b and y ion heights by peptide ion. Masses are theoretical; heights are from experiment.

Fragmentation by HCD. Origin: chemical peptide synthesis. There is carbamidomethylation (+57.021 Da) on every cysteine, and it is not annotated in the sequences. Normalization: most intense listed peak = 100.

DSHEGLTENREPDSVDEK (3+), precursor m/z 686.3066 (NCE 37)
[
147.113(86) "y1"
203.066(5) "b2"
276.155(100) "y2"
340.125(98) "b3"
391.182(51) "y3"
395.185(1) "y7^2+"
469.168(50) "b4"
490.251(6) "y4"
492.207(1) "b9^2+"
526.189(29) "b5"
570.257(4) "b10^2+"
577.283(28) "y5"
594.778(13) "y10^2+"
634.779(7) "b11^2+"
639.273(17) "b6"
659.299(2) "y11^2+"
683.305(15) "b12^2+"
692.310(6) "y6"
709.823(12) "y12^2+"
740.321(5) "b7"
740.819(16) "b13^2+"
784.335(11) "b14^2+"
789.362(16) "y7"
794.876(29) "y14^2+"
833.869(4) "b15^2+"
859.397(27) "y15^2+"
869.364(4) "b8"
891.382(10) "b16^2+"
918.405(4) "y8"
927.927(2) "y16^2+"
1188.549(3) "y10"
1268.550(3) "b11"
1317.592(3) "y11"
1418.639(3) "y12"
]

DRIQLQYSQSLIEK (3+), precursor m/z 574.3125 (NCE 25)
[
147.113(24) "y1"
257.143(16) "b4^2+"
276.155(10) "y2"
313.685(37) "b5^2+"
377.714(30) "b6^2+"
402.727(13) "y7^2+"
459.246(36) "b7^2+"
484.258(16) "y8^2+"
502.762(11) "b8^2+"
513.278(61) "b4"
548.288(9) "y9^2+"
566.791(7) "b9^2+"
589.356(31) "y5"
610.307(7) "b10^2+"
626.362(39) "b5"
717.414(38) "y6"
754.421(61) "b6"
804.446(73) "y7"
917.484(22) "b7"
967.509(100) "y8"
]

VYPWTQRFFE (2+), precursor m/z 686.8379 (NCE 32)
[
148.060(6) "y1"
263.139(9) "b2"
295.129(8) "y2"
555.772(90) "y8^2+"
598.298(6) "y4"
637.304(6) "y9^2+"
726.357(14) "y5"
827.405(100) "y6"
931.478(4) "b7"
1013.484(63) "y7"
1110.537(95) "y8"
]

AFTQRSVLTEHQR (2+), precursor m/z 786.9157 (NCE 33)
[
175.119(100) "y1"
219.113(31) "b2"
303.178(31) "y2"
440.236(89) "y3"
604.320(31) "b5"
635.831(31) "b11^2+"
670.327(39) "y5"
783.411(44) "y6"
882.479(22) "y7"
969.511(56) "y8"
1004.552(19) "b9"
1133.595(91) "b10"
1270.654(31) "b11"
1398.712(26) "b12"
]

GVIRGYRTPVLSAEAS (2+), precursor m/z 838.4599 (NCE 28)
[
177.087(4) "y2"
270.181(5) "b3"
426.282(18) "b4"
464.199(3) "y5"
550.322(10) "b10^2+"
606.864(13) "b11^2+"
646.367(7) "b6"
650.380(8) "b12^2+"
685.899(11) "b13^2+"
703.873(4) "y13^2+"
750.420(100) "b14^2+"
760.415(10) "y14^2+"
773.404(9) "y8"
785.939(64) "b15^2+"
802.468(5) "b7"
874.452(6) "y9"
1250.638(17) "y12"
]

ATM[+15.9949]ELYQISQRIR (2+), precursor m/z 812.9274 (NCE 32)
[
173.092(8) "b2"
175.119(100) "y1"
288.203(27) "y2"
320.127(6) "b3"
444.304(4) "y3"
449.170(32) "b4"
450.772(7) "y7^2+"
532.304(6) "y8^2+"
562.254(21) "b5"
572.363(6) "y4"
588.846(100) "y9^2+"
653.367(24) "y10^2+"
659.395(28) "y5"
725.317(10) "b6"
726.885(8) "y11^2+"
900.537(22) "y7"
1063.601(30) "y8"
1176.685(7) "y9"
1305.727(7) "y10"
1450.736(7) "b12"
]

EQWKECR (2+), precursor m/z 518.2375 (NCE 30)
[
175.119(15) "y1"
258.108(36) "b2"
296.647(4) "y4^2+"
335.150(44) "y2"
389.687(38) "y5^2+"
444.188(3) "b3"
453.716(8) "y6^2+"
464.192(57) "y3"
592.287(61) "y4"
701.325(6) "b5"
778.366(100) "y5"
]

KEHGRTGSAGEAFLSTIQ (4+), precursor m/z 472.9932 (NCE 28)
[
147.076(80) "y1"
260.160(11) "y2"
448.240(9) "y4"
491.247(15) "b10^2+"
555.768(53) "b11^2+"
561.324(5) "y5"
591.286(100) "b12^2+"
664.821(78) "b13^2+"
721.363(12) "b14^2+"
764.879(5) "b15^2+"
815.403(12) "b16^2+"
816.410(6) "y16^2+"
]

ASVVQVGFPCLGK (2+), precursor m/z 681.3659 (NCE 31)
[
147.113(4) "y1"
159.076(5) "b2"
204.134(12) "y2"
258.145(38) "b3"
317.218(11) "y3"
357.213(19) "b4"
477.249(5) "y4"
485.272(7) "b5"
503.263(1) "y9^2+"
552.797(2) "y10^2+"
574.302(100) "y5"
584.340(5) "b6"
641.362(1) "b7"
721.370(17) "y6"
778.392(98) "y7"
877.460(68) "y8"
1005.519(33) "y9"
1104.587(21) "y10"
]

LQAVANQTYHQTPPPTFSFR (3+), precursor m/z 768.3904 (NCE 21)
[
175.119(1) "y1"
242.150(87) "b2"
313.187(41) "b3"
409.219(1) "y3"
412.255(15) "b4"
426.224(2) "y7^2+"
474.751(46) "y8^2+"
483.293(4) "b5"
525.274(1) "y9^2+"
556.288(1) "y4"
563.786(1) "b10^2+"
597.336(1) "b6"
627.815(3) "b11^2+"
657.336(1) "y5"
657.833(3) "y11^2+"
678.339(20) "b12^2+"
726.865(2) "b13^2+"
739.365(3) "y12^2+"
754.388(4) "y6"
775.392(1) "b14^2+"
789.889(5) "y13^2+"
826.442(1) "b8"
851.441(7) "y7"
853.918(4) "y14^2+"
910.939(16) "y15^2+"
946.458(45) "y16^2+"
948.494(25) "y8"
995.992(27) "y17^2+"
1031.511(100) "y18^2+"
1049.542(3) "y9"
1095.540(2) "y19^2+"
1126.564(1) "b10"
1177.600(2) "y10"
1314.659(1) "y11"
1355.670(7) "b12"
]

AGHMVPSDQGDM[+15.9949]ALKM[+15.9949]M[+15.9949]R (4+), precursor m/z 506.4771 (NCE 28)
[
129.066(1) "b2"
175.119(3) "y1"
266.125(17) "b3"
297.147(16) "b6^2+"
299.146(3) "y4^2+"
322.154(1) "y2"
340.663(5) "b7^2+"
355.688(3) "y5^2+"
391.207(5) "y6^2+"
397.165(35) "b4"
398.176(13) "b8^2+"
410.188(3) "y10^3+"
448.530(1) "y11^3+"
462.206(2) "b9^2+"
464.724(12) "y7^2+"
469.190(8) "y3"
477.541(1) "y12^3+"
496.234(100) "b5"
509.892(19) "y13^3+"
522.238(7) "y8^2+"
550.748(75) "y9^2+"
593.286(1) "b6"
597.285(8) "y4"
614.778(24) "y10^2+"
632.281(3) "y16^3+"
672.291(25) "y11^2+"
680.318(9) "b7"
710.369(4) "y5"
715.807(15) "y12^2+"
764.334(4) "y13^2+"
781.406(3) "y6"
795.345(8) "b8"
]

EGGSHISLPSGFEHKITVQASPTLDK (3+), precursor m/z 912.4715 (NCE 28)
[
147.113(54) "y1"
262.140(34) "y2"
375.224(19) "y3"
468.184(78) "b5"
573.324(99) "y5"
581.268(98) "b6"
660.356(36) "y6"
668.300(34) "b7"
718.334(31) "b14^2+"
731.393(34) "y7"
781.384(71) "b8"
782.381(89) "b15^2+"
838.923(32) "b16^2+"
859.452(51) "y8"
878.437(18) "b9"
958.520(35) "y9"
978.015(63) "y18^2+"
1059.568(86) "y10"
1078.073(72) "y20^2+"
1130.572(16) "b22^2+"
1134.615(20) "y21^2+"
1172.652(100) "y11"
1298.601(30) "b13"
1300.747(20) "y12"
]